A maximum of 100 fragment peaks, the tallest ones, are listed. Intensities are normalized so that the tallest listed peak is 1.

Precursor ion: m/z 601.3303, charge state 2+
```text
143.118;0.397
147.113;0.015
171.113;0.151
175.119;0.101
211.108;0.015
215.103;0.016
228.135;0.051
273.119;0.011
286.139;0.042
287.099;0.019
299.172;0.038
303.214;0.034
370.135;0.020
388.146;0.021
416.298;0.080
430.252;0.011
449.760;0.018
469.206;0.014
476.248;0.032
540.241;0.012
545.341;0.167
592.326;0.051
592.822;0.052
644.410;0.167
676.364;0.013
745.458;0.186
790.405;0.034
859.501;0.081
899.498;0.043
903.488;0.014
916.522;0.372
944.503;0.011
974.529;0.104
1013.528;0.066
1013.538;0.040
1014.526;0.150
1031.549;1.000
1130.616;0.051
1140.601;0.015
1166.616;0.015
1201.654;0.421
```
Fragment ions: y1 +R at 175.12; y2 +K at 303.21; y3 +L at 416.30; y4 +E at 545.34; y5 +V at 644.41; y6 +T at 745.46; y7 +N at 859.50; y7^2 at 430.25; y8 +G at 916.52; y9 +D at 1031.55; y10 +V at 1130.62; b2 +AV at 171.11; b3 +D at 286.14; y8-17 at 899.50; y8-18^2 at 449.76; y9-18 at 1013.54; y9-17 at 1014.53; b6-18 at 540.24; a2 at 143.12; precursor-18^2 at 592.33; precursor-17^2 at 592.82; precursor at 1201.65; VD internal at 215.10; GNT internal at 273.12; DGN internal at 287.10; DGNT internal at 388.15
Peptide candidates:
1) AVDGNTVELKR (99%)
Modifications: none
Theoretical neutral mass: 1200.6463 Da
Precursor mass error: -0.2 ppm
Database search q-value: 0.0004
Protein match: Heterogeneous nuclear ribonucleoprotein A0 (Hnrnpa0, Q9CX86)
Protein positions: 71-81
Taxon: Mus musculus
Observed mass: 1200.646 Da
Cleavage: one end was not made by the enzyme
Stretches of unproven order: none

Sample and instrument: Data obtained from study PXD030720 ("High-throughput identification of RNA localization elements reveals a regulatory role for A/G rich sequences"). The sample analysed here came from Mus musculus. The protein sample was treated with trypsin for digestion. The experiment used Q Exactive HF as its mass spectrometer. Fragments with a clear isotope pattern were recalculated as singly charged ions.